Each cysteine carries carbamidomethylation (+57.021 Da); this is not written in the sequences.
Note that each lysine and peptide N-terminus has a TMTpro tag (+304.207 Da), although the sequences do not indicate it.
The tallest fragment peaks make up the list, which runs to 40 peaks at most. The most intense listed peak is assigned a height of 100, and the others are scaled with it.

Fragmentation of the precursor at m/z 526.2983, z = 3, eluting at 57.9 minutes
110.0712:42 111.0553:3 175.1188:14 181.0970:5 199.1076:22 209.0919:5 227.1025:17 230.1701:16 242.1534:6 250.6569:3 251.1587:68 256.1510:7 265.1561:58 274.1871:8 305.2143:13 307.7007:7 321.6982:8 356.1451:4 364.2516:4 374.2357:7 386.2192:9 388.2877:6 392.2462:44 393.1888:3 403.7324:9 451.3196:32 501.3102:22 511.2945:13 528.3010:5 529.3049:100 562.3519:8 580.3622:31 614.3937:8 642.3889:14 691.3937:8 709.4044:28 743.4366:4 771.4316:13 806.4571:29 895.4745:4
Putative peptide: SHLEPEEK, 0.99
Elemental formula: C57[13C]14H115N13[15N]4O22 | Calculated mass: 1575.8754 Da | Bond coverage: 7 of 7 | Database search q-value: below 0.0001 | Protein match: HIRA-interacting protein 3 (HIRIP3, Q9BW71) | Location: 40-47 | Observed mass: 1575.873 Da | Stretches of unproven order: none
Annotated peaks:
y(1) +K 451.3196
y(2) +E 580.3622
y(3) +E 709.4044
y(4) +P 806.4571
y(4)^2 403.7324
b(1) +S 392.2462
b(2) +H 529.3049
b(2)^2 265.1561
b(3) +L 642.3889
b(3)^2 321.6982
b(4) +E 771.4316
b(4)^2 386.2192
y(2)-18 562.3519
y(3)-18 691.3937
b(2)-18 511.2945
b(2)-18^2 256.1510
a(1) 364.2516
a(2) 501.3102
a(3) 614.3937
a(4) 743.4366
EP-28 internal 199.1076
EP-18 internal 209.0919
EP internal 227.1025
EPE internal 356.1451
imm. H 110.0712
intact tag 305.2143

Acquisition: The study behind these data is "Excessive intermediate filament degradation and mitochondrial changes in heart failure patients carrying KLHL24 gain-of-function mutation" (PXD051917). Sampled organism(s): Homo sapiens. The digestion used trypsin. Instrument: Orbitrap Exploris 480 (fragmentation by HCD).